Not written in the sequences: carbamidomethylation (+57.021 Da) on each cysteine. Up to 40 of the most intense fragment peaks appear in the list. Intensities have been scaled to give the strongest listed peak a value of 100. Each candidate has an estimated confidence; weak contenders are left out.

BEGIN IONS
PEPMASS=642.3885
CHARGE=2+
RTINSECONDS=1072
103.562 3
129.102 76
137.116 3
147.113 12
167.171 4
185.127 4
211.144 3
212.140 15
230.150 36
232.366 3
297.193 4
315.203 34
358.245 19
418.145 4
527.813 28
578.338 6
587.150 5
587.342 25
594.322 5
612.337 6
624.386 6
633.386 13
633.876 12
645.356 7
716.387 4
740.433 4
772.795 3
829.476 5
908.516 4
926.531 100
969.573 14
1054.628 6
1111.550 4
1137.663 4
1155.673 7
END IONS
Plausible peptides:
1) KTKPLATTQPAK - 0.99
Chemical formula: C57H102N16O17
Theoretical neutral mass: 1282.7609 Da
Precursor error: +1.2 ppm
Backbone bonds with an ion: 8 of 11
From protein: Microtubule-associated protein 4 (MAP4, P27816)
Precursor neutral mass: 1282.762 Da
Residues whose order the peaks leave open: T7-Q9, P10-A11
Annotated peaks:
147.113: y1
315.203: y3
645.356: y6
716.387: y7
829.476: y8
926.531: y9
1054.628: y10
527.813: y10++
1155.673: y11
578.338: y11++
230.150: b2
358.245: b3
969.573: b9
1137.663: b11
129.102: y1-H2O
297.193: y3-H2O
908.516: y9-H2O
212.140: b2-H2O
633.386: prec-H2O++
633.876: prec-NH3++
185.127: internal LA
211.144: internal PL
612.337: internal PLATTQ

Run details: Sample: Homo sapiens. Sample details: strain: HCT116; material: cells; medium: SILAC RPMI 1640 with dialysed fetal bovine serum; method: triple SILAC, Q Exactive DDA Top12 proteome. Enzyme: trypsin. Fragmentation was carried out by HCD.